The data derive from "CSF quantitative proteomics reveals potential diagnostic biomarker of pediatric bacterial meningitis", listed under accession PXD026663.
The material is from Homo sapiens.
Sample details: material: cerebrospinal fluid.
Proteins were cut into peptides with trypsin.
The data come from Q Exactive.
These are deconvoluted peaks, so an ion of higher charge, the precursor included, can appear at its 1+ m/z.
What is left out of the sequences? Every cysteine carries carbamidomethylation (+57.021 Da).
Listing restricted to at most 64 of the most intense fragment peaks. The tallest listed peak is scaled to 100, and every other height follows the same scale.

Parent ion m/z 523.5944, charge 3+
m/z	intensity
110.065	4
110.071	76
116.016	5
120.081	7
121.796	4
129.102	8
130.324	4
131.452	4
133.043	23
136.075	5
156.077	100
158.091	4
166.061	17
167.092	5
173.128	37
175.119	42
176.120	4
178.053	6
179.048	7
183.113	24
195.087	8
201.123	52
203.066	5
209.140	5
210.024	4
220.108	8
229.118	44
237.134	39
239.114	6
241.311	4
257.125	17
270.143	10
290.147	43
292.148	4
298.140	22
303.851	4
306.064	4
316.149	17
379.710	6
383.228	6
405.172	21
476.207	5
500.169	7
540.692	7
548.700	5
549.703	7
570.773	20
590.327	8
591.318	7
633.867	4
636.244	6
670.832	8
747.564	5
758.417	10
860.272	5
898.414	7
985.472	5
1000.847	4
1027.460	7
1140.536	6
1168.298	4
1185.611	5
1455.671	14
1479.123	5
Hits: {"IDSLLENDRQQTH": "99%"}
Mods: none | Calculated mass: 1567.7590 Da | Share of listed intensity explained: 46% | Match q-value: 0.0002 | Protein's organism: Homo sapiens | Measured neutral mass: 1567.761 Da | Residues the ladder does not order: N7-Q11
Fragment assignments:
mz,ion
156.077,y1 +H
257.125,y2 +T
898.414,y7
1027.460,y8 +E
1140.536,y9 +L
570.773,y9^2
670.832,y11^2 +SL
1455.671,y12 +D
229.118,b2 +ID
316.149,b3 +S
239.114,y2-H2O
298.140,b3-H2O
201.123,a2
203.066,int DS
110.071,imm. H